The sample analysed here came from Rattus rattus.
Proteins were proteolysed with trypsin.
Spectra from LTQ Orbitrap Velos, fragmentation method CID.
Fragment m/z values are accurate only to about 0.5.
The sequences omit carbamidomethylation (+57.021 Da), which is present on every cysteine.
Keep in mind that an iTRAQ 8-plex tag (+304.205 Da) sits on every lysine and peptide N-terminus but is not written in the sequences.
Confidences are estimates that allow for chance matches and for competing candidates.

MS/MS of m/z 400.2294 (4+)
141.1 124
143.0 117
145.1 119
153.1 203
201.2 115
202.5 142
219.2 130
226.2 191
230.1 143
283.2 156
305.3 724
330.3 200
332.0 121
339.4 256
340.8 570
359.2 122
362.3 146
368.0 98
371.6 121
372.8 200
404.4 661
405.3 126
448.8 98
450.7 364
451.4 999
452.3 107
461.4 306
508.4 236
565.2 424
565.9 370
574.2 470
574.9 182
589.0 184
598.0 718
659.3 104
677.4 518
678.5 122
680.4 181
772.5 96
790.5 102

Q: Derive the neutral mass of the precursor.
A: 1596.888 Da, i.e. (m/z − 1.00728) × 4.

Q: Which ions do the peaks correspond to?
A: 451.4 y1 +K, 226.2 y1²⁺, 283.2 y2²⁺ +N, 680.4 y3 +D, 340.8 y3²⁺, 598.0 y8²⁺, 404.4 b1 +V, 677.4 b4 +GTD, 339.4 b4²⁺, 790.5 b5 +I, 574.2 b8²⁺ +QDN, 589.0 y8-H2O²⁺, 330.3 b4-H2O²⁺, 772.5 b5-H2O, 450.7 b6-H2O²⁺, 508.4 b7-H2O²⁺, 461.4 y5²⁺ or b2, 405.3 b1 iso1, 452.3 y1 iso1, 678.5 b4 iso1

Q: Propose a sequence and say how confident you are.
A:
* VGTDIQDNK (0.99)

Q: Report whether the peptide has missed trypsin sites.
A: None.